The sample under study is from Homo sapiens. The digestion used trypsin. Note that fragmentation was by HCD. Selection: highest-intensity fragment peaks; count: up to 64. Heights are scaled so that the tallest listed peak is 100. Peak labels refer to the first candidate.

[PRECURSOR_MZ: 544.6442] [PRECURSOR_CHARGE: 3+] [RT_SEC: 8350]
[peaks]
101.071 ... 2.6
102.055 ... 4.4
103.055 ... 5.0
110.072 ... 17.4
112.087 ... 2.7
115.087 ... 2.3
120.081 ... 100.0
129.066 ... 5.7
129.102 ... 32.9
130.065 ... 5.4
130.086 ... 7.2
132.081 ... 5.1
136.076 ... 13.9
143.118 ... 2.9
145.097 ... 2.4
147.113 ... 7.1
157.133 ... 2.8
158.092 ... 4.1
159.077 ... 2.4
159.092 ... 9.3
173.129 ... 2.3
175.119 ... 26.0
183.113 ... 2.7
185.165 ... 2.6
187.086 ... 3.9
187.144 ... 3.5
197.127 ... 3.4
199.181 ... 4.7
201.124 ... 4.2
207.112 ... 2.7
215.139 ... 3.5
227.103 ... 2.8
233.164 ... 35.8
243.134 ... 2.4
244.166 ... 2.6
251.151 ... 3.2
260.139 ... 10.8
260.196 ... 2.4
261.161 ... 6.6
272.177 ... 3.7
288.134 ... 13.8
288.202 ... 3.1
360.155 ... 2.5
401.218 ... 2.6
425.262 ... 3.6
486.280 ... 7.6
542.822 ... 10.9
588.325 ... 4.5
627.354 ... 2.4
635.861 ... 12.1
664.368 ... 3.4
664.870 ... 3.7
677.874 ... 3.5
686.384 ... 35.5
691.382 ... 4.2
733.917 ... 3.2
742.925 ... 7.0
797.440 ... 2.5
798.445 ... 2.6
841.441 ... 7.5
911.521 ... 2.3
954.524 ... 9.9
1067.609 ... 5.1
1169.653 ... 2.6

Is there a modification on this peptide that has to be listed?
Negative.

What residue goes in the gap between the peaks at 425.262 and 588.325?
The gap is 163.063, which matches tyrosine (Y), residue mass 163.063.

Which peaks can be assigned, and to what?
175.12 y1 +R
288.20 y2 +I
425.26 y3 +H
588.33 y4 +Y
486.28 y7 2+ +LNR
542.82 y8 2+ +I
635.86 y9 2+ +W
686.38 y10 2+ +T
742.93 y11 2+ +L
261.16 b2 +FL
158.09 y1-NH3
841.44 y6-NH3
954.52 y7-NH3
1067.61 y8-NH3
627.35 y9-NH3 2+
677.87 y10-NH3 2+
733.92 y11-H2O 2+
233.16 a2
187.14 int. LT-CO
197.13 int. LT-H2O
215.14 int. LT
251.15 int. HI
260.14 int. TW-CO
288.13 int. TW
401.22 int. LTW
110.07 immonium H
112.09 immonium R-NH3
120.08 immonium F
136.08 immonium Y
159.09 immonium W

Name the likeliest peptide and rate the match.
FLTWILNRYHIR 99%